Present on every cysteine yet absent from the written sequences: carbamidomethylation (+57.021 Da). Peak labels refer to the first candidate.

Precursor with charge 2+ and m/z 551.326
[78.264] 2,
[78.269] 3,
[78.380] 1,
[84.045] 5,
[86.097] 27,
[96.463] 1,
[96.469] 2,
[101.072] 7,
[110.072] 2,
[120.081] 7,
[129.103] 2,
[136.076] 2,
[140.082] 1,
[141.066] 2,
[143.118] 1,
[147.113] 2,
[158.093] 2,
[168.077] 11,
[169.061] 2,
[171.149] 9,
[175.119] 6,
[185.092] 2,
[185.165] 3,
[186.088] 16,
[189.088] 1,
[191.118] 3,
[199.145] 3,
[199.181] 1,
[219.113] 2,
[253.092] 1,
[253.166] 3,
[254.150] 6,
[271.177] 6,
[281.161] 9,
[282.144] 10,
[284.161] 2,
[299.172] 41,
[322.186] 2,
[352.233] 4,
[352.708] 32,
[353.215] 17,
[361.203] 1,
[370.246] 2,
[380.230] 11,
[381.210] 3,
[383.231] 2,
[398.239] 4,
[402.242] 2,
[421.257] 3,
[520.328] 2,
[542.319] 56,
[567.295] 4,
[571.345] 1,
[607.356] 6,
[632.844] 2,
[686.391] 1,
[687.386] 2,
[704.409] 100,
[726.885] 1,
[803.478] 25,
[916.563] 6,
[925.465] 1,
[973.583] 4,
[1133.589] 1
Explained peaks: y1 (175.119), y2 (322.186), y3 (421.257), y4 (520.328), y5 (607.356), y6 (704.409), y6^2+ (352.708), y7 (803.478), y7^2+ (402.242), y8 (916.563), y9 (973.583), b2 (186.088), b3 (299.172), b4 (398.239), y6-NH3 (687.386), b2-H2O (168.077), b2-NH3 (169.061), b3-H2O (281.161), b3-NH3 (282.144), b4-H2O (380.230), b4-NH3 (381.210), a1 (101.072), a2 (158.093), a3 (271.177), a4 (370.246), p-H2O^2+ (542.319), int VV-CO (171.149), int PS (185.092), int VV (199.145), int VPS (284.161), int VPSV (383.231), Imm-Q-NH3 (84.045), Imm-L/I (86.097), Imm-F (120.081)
Putative peptide: QGIVPSVVFR
ID confidence: confident
PTMs: none
Monoisotopic mass: 1100.6342 Da
Share of listed intensity explained: 85%
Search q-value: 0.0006
Organism: Pristionchus pacificus
Neutral mass: 1100.637 Da

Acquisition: Organisms in this study: Caenorhabditis briggsae and Pristionchus pacificus. The sample: material: whole animals (gravid adults); genotype: wild type; treatment: IgG control (rabbit IgG); time: adult; extract: immunoprecipitation. Digest: trypsin. Instrument = Q Exactive Plus; fragmentation = HCD.